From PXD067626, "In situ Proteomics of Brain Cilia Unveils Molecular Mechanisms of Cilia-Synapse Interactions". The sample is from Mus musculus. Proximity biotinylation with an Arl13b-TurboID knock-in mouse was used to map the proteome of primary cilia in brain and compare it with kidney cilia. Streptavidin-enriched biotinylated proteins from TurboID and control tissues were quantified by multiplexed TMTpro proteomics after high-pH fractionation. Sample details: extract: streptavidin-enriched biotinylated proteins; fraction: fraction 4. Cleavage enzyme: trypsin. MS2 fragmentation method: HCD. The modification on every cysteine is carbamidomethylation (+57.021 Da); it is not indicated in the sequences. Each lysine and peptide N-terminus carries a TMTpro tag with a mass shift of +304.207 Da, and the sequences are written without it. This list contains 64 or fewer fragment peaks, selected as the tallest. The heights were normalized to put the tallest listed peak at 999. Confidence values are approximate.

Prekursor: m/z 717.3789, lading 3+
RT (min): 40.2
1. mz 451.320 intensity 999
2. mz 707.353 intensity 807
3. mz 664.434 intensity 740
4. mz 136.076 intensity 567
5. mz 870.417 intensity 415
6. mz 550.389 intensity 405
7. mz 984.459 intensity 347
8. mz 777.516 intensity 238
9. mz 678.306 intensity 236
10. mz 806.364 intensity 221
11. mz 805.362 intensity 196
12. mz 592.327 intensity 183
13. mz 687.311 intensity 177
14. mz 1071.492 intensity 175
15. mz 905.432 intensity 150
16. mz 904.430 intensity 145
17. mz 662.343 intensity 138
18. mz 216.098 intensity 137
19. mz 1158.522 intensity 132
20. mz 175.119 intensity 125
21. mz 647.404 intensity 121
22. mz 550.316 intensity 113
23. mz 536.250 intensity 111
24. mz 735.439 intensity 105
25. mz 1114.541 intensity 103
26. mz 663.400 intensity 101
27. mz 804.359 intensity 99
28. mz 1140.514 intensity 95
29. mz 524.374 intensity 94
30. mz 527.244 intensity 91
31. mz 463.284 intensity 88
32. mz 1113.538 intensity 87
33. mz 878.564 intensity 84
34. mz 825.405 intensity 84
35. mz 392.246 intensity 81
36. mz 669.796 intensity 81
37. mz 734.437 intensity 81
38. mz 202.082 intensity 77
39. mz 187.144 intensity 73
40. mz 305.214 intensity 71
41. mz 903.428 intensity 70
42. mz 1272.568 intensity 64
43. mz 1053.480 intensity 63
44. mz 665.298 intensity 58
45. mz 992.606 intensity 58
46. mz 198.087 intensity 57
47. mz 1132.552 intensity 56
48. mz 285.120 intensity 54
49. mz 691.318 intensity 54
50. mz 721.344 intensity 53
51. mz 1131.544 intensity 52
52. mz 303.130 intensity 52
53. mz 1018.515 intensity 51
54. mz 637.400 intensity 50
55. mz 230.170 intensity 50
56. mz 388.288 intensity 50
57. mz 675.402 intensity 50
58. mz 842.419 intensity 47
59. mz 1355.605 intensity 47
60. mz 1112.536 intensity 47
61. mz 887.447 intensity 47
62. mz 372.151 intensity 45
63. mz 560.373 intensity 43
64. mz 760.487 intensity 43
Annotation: 451.320 y1 +K; 550.389 y2 +V; 664.434 y3 +N; 777.516 y4 +L; 878.564 y5 +T; 992.606 y6 +N; 392.246 b1 +S; 463.284 b2 +A; 592.327 b3 +E; 707.353 b4 +D; 870.417 b5 +Y; 984.459 b6 +N; 1071.492 b7 +S; 1158.522 b8 +S; 1272.568 b9 +N; 647.404 y3-NH3; 760.487 y4-NH3; 1053.480 b7-H2O; 1140.514 b8-H2O; 1355.605 b10-H2O; 842.419 a5; 198.087 int. NT-H2O; 202.082 int. NS; 216.098 int. NT; 285.120 int. SNT-H2O; 303.130 int. SNT; 136.076 immonium Y; 305.214 whole tag
Proposed sequence: SAEDYNSSNTLNVK
ID confidence: almost certain
PTMs: only the fixed ones
Calculated monoisotopic mass: 2149.1148 Da
Mass error: +0.0 ppm
Bond coverage: 13 of 13
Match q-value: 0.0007
Source protein: Serine/threonine-protein kinase PAK 1 (Pak1, O88643)
Neutral mass: 2149.115 Da